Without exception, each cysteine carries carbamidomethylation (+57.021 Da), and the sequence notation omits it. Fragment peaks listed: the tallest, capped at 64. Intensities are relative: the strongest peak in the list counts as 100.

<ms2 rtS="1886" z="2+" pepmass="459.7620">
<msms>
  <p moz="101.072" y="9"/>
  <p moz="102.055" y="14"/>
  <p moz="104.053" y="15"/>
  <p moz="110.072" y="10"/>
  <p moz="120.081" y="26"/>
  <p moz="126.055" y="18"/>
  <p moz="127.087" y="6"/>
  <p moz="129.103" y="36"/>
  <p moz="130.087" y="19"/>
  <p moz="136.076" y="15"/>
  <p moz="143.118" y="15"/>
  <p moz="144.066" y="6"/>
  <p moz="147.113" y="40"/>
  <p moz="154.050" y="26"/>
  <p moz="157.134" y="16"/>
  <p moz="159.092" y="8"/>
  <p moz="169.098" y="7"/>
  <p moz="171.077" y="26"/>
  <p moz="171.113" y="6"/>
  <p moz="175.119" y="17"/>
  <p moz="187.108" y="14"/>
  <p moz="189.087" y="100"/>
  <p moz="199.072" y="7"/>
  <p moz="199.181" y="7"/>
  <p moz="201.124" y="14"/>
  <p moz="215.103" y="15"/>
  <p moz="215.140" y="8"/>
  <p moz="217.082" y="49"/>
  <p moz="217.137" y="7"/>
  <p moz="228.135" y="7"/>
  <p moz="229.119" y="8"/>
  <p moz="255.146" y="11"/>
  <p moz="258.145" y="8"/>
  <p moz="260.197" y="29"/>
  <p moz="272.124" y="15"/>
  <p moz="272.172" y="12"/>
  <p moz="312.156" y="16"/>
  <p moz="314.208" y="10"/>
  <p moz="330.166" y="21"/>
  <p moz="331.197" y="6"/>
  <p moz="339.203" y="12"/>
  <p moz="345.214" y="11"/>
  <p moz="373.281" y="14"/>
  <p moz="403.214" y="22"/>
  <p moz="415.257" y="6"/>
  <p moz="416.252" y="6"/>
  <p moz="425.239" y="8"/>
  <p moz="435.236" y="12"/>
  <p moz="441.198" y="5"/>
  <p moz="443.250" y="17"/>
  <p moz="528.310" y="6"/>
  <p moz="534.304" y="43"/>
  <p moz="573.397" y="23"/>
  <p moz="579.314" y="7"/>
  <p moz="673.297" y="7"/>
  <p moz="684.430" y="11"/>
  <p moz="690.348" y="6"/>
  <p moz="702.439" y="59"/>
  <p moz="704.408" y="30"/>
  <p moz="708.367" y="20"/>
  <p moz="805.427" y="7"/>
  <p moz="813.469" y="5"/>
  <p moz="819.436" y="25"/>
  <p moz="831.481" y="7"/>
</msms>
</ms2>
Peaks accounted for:
ion	m/z
y1	147.113
y2	260.197
y3	373.281
y5	573.397
y6	702.439
y7	831.481
b2	217.082
y1-H2O	129.103
y1-NH3	130.087
y6-H2O	684.430
y7-H2O	813.469
b2-H2O	199.072
a2	189.087
int. ESL-H2O	312.156
int. SLL	314.208
int. ESL	330.166
int. ESLL	443.250
imm(E)	102.055
Top candidate: SEESLLIK - 99%
PTMs: none | Theoretical neutral mass: 917.5070 Da | Cleavages seen: 6 of 7 | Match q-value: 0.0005 | Measured neutral mass: 917.509 Da | Order not shown by the fragments: S4-L5

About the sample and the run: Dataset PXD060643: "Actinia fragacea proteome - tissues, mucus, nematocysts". The material is from Actinia fragacea. Sample details: extract: SDT buffer protein extract, trypsin digest. Digestion: trypsin. How were the spectra acquired? On Q Exactive HF, using HCD.